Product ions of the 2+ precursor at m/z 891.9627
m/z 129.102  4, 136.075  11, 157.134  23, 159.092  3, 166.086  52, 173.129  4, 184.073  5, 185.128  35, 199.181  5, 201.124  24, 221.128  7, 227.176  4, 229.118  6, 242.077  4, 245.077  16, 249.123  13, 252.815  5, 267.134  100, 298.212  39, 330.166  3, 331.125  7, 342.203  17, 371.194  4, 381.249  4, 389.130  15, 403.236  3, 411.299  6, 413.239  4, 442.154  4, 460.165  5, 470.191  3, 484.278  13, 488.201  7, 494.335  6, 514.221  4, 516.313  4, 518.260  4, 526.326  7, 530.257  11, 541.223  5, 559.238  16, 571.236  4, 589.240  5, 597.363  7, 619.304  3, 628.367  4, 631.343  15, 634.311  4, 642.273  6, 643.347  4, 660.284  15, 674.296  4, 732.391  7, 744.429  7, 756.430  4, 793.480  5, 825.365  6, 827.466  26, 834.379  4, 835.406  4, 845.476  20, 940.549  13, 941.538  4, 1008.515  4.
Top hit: AILLDAFTIAGSDEVTF [high, 99%]
Formula: C82H127N17O27
Precursor error: +1.2 ppm
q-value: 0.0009
Protein match: Vitellogenin (NEMVEDRAFT_v1g205229, A7S177)
Observed mass: 1781.911 Da
Specificity: one end was not made by the enzyme
Annotated peaks: 267.134 (y2); 166.086 (y1); 298.212 (b3); 185.128 (b2); 827.466 (b8-H2O); 201.124 (int(VT)); 157.134 (a2); 845.476 (b8); 342.203 (int(LLD)); 245.077 (int(DE)); 389.130 (int(GSDE)); 940.549 (b9-H2O); 249.123 (y2-H2O); 597.363 (b6); 331.125 (int(AGSD)); 744.429 (b7); 526.326 (b5); 411.299 (b4); 825.365 (y8); 229.118 (int(LD)); 199.181 (int(IL-CO)); 173.129 (int(VT-CO)); 413.239 (int(LLDA)); 227.176 (int(IL)); 330.166 (int(EVT))

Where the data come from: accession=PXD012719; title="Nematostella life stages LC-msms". The sample was sourced from Nematostella vectensis. The sample was digested using trypsin. Instrument | Q Exactive. Fragment m/z values are singly charged equivalents where a charge could be assigned, and as recorded otherwise.